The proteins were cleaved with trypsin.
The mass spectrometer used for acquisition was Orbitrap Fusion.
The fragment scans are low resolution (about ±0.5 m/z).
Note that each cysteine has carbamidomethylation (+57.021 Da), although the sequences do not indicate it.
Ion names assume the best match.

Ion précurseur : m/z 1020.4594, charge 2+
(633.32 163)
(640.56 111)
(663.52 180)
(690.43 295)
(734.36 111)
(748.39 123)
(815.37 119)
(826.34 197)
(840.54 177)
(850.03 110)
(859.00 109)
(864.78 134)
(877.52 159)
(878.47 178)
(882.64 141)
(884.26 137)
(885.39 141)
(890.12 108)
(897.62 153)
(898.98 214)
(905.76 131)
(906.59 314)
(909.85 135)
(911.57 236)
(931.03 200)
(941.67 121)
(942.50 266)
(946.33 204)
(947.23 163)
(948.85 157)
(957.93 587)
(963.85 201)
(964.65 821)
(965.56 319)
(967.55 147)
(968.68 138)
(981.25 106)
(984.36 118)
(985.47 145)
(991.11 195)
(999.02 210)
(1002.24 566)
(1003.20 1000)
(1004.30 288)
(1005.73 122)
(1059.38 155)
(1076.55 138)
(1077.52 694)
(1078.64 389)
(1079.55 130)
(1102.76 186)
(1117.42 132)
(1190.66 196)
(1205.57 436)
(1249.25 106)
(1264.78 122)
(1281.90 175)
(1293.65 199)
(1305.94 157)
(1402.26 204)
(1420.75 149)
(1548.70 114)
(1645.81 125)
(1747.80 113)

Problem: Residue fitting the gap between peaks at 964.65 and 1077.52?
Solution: Delta = 112.87; match: leucine or isoleucine (L/I) (residue mass 113.08).

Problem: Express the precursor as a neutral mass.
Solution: 2038.904 Da, the result of (m/z minus 1.00728) times 2.

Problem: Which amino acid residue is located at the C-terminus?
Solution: Lysine [K].

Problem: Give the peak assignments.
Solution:
633.32,y5
748.39,y6
877.52,y7
964.65,y8
1077.52,y9
1190.66,y10
1305.94,y11
1548.70,y13
941.67,y16^2
1076.55,b10
1645.81,y14-H2O
965.56,y8 isotope
1078.64,y9 isotope

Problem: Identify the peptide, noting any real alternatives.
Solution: SASMDENDLLSEDEPLFK
Confidence in the match: 99%